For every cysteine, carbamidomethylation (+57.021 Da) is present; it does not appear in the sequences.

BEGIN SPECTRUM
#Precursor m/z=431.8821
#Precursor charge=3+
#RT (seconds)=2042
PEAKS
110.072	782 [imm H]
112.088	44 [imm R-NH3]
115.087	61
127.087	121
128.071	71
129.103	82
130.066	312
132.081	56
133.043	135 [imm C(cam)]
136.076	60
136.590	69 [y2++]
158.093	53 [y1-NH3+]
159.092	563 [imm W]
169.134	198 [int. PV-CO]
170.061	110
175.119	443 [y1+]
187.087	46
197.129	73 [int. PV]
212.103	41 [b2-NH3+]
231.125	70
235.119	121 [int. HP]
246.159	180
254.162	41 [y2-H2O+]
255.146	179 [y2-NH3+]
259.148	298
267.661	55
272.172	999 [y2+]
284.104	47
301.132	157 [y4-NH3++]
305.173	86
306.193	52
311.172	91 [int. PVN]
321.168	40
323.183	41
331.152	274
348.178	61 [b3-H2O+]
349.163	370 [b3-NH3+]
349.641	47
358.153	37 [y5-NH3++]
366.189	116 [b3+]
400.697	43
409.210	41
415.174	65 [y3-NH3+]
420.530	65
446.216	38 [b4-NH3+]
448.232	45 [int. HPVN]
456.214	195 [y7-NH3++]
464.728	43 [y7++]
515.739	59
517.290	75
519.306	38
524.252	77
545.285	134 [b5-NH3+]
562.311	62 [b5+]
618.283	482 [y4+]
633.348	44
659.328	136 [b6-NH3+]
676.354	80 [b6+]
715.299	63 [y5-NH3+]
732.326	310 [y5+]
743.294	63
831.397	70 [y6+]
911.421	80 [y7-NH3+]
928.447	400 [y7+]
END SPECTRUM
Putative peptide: GK[+43.0058]HPVNWCPR - low; [+43.0058]-GKHPVNWCPR - very low
Source protein: Valine--tRNA ligase (valS, Q6LZP0)
Location: 166-175

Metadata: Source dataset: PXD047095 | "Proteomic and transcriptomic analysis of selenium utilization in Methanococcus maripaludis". The sample comes from Methanococcus maripaludis. The sample: strain: JJ (DSM 2067); genome: CP026606; material: cells; medium: McSe medium. Protease used: trypsin. Fragmentation: HCD; instrument: Q Exactive.